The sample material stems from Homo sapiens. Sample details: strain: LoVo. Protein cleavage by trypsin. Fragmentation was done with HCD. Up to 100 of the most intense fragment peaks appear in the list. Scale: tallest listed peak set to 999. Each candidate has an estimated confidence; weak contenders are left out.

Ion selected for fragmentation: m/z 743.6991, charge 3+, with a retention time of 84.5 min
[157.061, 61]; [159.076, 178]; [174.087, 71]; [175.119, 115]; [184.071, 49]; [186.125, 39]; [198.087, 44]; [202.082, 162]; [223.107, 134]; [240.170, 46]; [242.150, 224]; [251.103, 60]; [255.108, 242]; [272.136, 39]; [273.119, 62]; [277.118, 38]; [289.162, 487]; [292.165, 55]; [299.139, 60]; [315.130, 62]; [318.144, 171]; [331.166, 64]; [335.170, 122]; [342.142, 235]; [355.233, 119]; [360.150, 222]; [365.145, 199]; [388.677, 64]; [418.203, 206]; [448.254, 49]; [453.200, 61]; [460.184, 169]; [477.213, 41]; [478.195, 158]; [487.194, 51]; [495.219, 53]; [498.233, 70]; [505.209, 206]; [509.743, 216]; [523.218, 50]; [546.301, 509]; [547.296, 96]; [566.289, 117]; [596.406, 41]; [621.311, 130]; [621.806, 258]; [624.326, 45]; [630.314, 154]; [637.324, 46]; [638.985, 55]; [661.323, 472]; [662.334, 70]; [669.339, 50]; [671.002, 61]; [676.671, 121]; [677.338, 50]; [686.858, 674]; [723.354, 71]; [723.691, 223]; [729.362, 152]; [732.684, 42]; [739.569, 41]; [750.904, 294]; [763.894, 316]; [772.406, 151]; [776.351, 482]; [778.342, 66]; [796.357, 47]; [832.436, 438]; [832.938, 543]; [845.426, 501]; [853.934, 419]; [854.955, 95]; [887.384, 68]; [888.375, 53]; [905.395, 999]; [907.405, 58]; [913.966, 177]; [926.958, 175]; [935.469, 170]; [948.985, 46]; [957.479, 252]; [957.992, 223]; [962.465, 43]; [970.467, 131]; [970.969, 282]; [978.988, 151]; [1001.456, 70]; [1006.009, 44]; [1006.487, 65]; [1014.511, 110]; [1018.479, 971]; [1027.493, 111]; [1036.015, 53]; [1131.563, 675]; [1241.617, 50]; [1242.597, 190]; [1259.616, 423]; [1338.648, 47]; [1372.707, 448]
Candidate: GTNSYYK[Carbamyl]LQLLEDDKENR
How sure: 95%
Other possibilities: n/a
Theoretical neutral mass: 2228.0709 Da | Intensity explained: 73% | Cleavages seen: 16 of 17 | Protein: Poly [ADP-ribose] polymerase 1 (PARP1, P09874) | Protein's organism: Homo sapiens | Neutral mass: 2228.075 Da
Explained peaks:
b2 159.08
internal NS-28 174.09
y1 175.12
internal NS-18 184.07
internal NS 202.08
internal SY-28 223.11
internal LQ 242.15
internal SY 251.10
b3-18 255.11
y2-17 272.14
b3 273.12
y2 289.16
y5^2 331.17
internal YK[Carbamyl] 335.17
b4-18 342.14
internal LQL 355.23
b4 360.15
internal NSY 365.15
y6^2 388.68
y3 418.20
internal YK[Carbamyl]L 448.25
y7^2 453.20
a5 495.22
internal YYK[Carbamyl] 498.23
b5-18 505.21
y8^2 509.74
b5 523.22
y4 546.30
y9^2 566.29
y10-18^2 621.31
y10-17^2 621.81
y10^2 630.31
y5 661.32
y11^2 686.86
y12-17^2 763.89
y12^2 772.41
y6 776.35
y13-17^2 845.43
y13^2 853.93
y7-18 887.38
y7-17 888.38
y7 905.40
y14-17^2 926.96
y14^2 935.47
b8 970.47
b16^2 970.97
y15^2 978.99
y8-17 1001.46
y8 1018.48
y16-17^2 1027.49
y16^2 1036.02
y9 1131.56
y10-18 1241.62
y10-17 1242.60
y10 1259.62
y11 1372.71